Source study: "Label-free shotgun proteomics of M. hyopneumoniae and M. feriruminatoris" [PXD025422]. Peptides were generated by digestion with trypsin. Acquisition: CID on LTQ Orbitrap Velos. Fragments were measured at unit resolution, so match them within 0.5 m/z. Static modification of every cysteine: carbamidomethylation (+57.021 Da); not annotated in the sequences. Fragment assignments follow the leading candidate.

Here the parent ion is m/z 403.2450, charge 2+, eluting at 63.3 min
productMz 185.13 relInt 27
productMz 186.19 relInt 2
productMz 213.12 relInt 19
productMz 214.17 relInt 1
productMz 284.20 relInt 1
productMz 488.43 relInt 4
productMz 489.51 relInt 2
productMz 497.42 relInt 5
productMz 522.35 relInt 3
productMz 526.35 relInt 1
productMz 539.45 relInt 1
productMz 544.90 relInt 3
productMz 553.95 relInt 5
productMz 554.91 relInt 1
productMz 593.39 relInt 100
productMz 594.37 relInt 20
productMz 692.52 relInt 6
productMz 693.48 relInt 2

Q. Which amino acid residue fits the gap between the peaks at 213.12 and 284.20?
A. The gap is 71.08, which matches alanine (A), residue mass 71.04.

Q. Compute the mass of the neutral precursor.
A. 804.475 Da, from (m/z − 1.00728) × 2.

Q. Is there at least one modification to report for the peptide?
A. No reportable modification.

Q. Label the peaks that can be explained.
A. y_4 (522.35); y_5 +A (593.39); y_6 +V (692.52); b_2 +LV (213.12); b_3 +A (284.20); a_2 (185.13); y_5+i (594.37); y_6+i (693.48)

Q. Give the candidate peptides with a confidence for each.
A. LVADFIK (0.95)

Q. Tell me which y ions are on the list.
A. y4, y5 and y6.

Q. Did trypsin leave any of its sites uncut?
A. Missed cleavages: none.

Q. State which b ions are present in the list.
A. b2 and b3.